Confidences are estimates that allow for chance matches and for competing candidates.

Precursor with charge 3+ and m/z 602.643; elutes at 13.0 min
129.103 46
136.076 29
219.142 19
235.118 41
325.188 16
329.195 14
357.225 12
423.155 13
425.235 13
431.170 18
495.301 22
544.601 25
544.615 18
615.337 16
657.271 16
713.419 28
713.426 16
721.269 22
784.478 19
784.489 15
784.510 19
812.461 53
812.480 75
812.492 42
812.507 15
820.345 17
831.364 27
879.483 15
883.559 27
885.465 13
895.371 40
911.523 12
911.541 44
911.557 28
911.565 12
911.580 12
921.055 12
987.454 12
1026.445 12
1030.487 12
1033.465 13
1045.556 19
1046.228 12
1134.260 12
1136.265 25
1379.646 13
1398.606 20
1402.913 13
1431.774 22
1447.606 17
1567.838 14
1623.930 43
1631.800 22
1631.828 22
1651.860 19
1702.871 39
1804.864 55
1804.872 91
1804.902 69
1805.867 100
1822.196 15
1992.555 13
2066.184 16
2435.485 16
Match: AGPIRAFVVPHSHM[Oxidation]DVG
Match probability: 0.90
Cleavages seen: 4 of 16
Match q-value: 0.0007
Taxon: Homo sapiens
Residues whose order the peaks leave open: A1-R5, A6-V8, P10-D15, V16-G17
Marked peaks: b8 = 812.480; b9 = 911.541; y8 = 895.371; b15 = 1631.800; b5 = 495.301; a8 = 784.478

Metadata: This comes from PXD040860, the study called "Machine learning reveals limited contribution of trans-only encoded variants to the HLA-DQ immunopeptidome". Sample origin: Homo sapiens. The sample: run type: fraction series; strain: IHW09084; material: HLA-homozygous B lymphoblastoid cells; medium: RPMI with 15% fetal bovine serum and sodium pyruvate; extract: HLA-DQ-bound peptides (SPVL3 antibody affinity eluate); fraction: RP-HPLC fraction 21. Keep in mind that nobody digested this sample with a protease before measuring it. Tandem mass spectra were obtained on TripleTOF 5600.